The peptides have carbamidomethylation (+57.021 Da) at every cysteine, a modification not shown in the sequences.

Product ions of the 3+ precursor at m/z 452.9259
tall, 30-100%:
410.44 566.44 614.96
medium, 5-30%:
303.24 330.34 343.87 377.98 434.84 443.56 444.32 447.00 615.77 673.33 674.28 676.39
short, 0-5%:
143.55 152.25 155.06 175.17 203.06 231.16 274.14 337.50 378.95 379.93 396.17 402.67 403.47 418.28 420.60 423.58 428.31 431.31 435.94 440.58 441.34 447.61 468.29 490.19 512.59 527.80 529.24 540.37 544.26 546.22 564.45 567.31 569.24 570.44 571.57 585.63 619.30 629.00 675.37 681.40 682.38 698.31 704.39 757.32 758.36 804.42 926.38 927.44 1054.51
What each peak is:
152.25,y2++
303.24,y2
330.34,y5++
377.98,y9+++
410.44,y10+++
418.28,y3
447.00,prec-H2O+++
468.29,y7++
527.80,b9++
529.24,y4-NH3
546.22,y4
566.44,y9++
569.24,b5
614.96,y10++
698.31,b6
1054.51,b9
Candidates, best first:
#1 KPPVFELQDKR (confident)
Precursor mass error: -0.2 ppm; Bonds covered: 8 of 10; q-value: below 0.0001; Neutral mass: 1355.756 Da; Residues the ladder does not order: P3-V4, K10-R11

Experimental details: The biological material was derived from Magallana gigas. The sample: material: gill mitochondria; extract: phosphoprotein-enriched mitochondrial proteins. Enzyme used for proteolysis: trypsin. Fragment masses are of low resolution, good to about 0.5 m/z.